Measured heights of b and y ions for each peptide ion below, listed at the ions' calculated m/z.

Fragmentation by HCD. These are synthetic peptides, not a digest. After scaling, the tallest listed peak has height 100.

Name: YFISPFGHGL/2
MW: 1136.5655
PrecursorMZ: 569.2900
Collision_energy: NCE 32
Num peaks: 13
132.102 14 y(1)+
311.139 90 b(2)+
314.166 15 y(6)++
326.182 32 y(3)+
357.682 2 y(7)++
383.204 23 y(4)+
424.223 5 b(3)+
511.255 3 b(4)+
530.272 16 y(5)+
627.325 100 y(6)+
714.357 94 y(7)+
827.441 60 y(8)+
974.509 15 y(9)+

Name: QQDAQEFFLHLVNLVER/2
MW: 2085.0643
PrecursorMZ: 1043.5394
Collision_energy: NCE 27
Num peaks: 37
175.119 33 y(1)+
257.124 15 b(2)+
304.162 17 y(2)+
372.151 7 b(3)+
403.230 18 y(3)+
443.188 16 b(4)+
490.288 2 y(8)++
516.314 12 y(4)+
571.247 9 b(5)+
620.364 3 y(10)++
630.357 52 y(5)+
693.898 9 y(11)++
700.290 12 b(6)+
729.425 50 y(6)+
758.420 5 y(12)++
822.449 7 y(13)++
842.509 57 y(7)+
847.358 9 b(7)+
857.967 40 y(14)++
915.481 22 y(15)++
979.568 100 y(8)+
994.427 8 b(8)+
1092.652 55 y(9)+
1107.510 8 b(9)+
1239.721 43 y(10)+
1244.569 12 b(10)+
1357.654 9 b(11)+
1386.789 33 y(11)+
1456.722 8 b(12)+
1515.832 22 y(12)+
1570.765 2 b(13)+
1643.890 10 y(13)+
1683.849 1 b(14)+
1714.927 7 y(14)+
1782.917 1 b(15)+
1829.954 9 y(15)+
1911.960 2 b(16)+

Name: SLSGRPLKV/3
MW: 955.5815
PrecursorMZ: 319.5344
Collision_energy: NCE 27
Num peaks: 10
118.086 21 y(1)+
201.123 18 b(2)+
246.181 14 y(2)+
335.224 5 y(6)++
378.740 100 y(7)++
420.259 3 b(8)++
435.282 10 y(8)++
456.318 4 y(4)+
669.441 8 y(6)+
756.473 13 y(7)+

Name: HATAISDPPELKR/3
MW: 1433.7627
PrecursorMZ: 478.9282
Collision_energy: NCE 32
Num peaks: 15
175.119 8 y(1)+
209.103 24 b(2)+
303.214 1 y(2)+
310.151 6 b(3)+
321.700 28 y(5)++
370.227 100 y(6)++
381.188 23 b(4)+
416.298 6 y(3)+
494.272 14 b(5)+
545.341 8 y(4)+
581.304 3 b(6)+
642.393 67 y(5)+
696.331 30 b(7)+
739.446 28 y(6)+
941.505 2 y(8)+

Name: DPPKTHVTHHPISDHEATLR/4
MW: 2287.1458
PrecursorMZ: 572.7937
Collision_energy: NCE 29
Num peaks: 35
175.119 10 y(1)+
213.087 10 b(2)+
363.698 22 y(6)++
389.251 8 y(3)+
425.886 12 y(11)+++
460.288 40 y(4)+
464.728 10 y(8)++
471.573 5 y(12)+++
483.253 2 b(13)+++
505.255 5 y(13)+++
521.270 8 y(9)++
538.278 5 y(14)+++
539.282 2 b(5)+
569.796 100 y(10)++
575.791 5 b(10)++
583.964 5 y(15)+++
589.330 32 y(5)+
610.296 2 b(16)+++
617.647 12 y(16)+++
638.326 20 y(11)++
660.345 18 y(17)+++
676.341 5 b(6)+
692.696 88 y(18)+++
706.855 5 y(12)++
724.376 18 b(13)++
726.389 8 y(6)+
757.379 8 y(13)++
781.889 2 b(14)++
806.913 5 y(14)++
841.416 5 y(7)+
875.443 2 y(15)++
876.457 2 b(8)+
925.966 5 y(16)++
928.448 12 y(8)+
1138.585 10 y(10)+